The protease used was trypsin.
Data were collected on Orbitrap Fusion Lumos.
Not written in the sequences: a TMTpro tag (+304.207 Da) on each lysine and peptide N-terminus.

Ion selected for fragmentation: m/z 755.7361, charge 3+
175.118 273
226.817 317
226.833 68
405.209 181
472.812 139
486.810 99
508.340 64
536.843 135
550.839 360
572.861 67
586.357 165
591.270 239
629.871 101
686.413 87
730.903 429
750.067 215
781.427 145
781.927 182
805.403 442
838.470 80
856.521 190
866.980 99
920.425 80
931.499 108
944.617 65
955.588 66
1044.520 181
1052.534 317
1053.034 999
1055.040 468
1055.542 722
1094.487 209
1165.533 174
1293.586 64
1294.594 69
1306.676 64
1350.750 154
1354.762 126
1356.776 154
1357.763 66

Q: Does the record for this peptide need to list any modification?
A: None to report.

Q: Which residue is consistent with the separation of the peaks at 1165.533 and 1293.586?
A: Gap: 128.053 | Match: glutamine (Q) | Residue mass: 128.059

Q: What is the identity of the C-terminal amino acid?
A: R, that is, arginine.

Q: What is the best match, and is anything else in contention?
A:
1. LRELGVQASSDTIGETER, probability 99%

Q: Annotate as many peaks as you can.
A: {"175.12": "y1", "405.21": "y3", "486.81": "b6++", "550.84": "b7++", "586.36": "b8++", "591.27": "y5", "629.87": "b9++", "686.41": "b3-NH3", "730.90": "b11++", "750.07": "precursor-NH3+++", "781.43": "b12++", "781.93": "b12++ isotope", "805.40": "y7", "856.52": "b5-NH3", "920.43": "y8", "955.59": "b6-NH3", "1094.49": "y10", "1165.53": "y11", "1293.59": "y12", "1294.59": "y12 isotope"}

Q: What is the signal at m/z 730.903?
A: mz=730.903; ion=b11++; description=the first 11 residues (LRELGVQASSD), charge 2+

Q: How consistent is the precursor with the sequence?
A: By calculation the m/z is 755.7384, which means an error of -3.0 ppm.

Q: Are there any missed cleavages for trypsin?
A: Total missed: 1 (after R2).

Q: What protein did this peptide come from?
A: Flagellin (B9G79_16260, A0A1Z3NC17), residues 92 to 109 (shared; other genes: 3).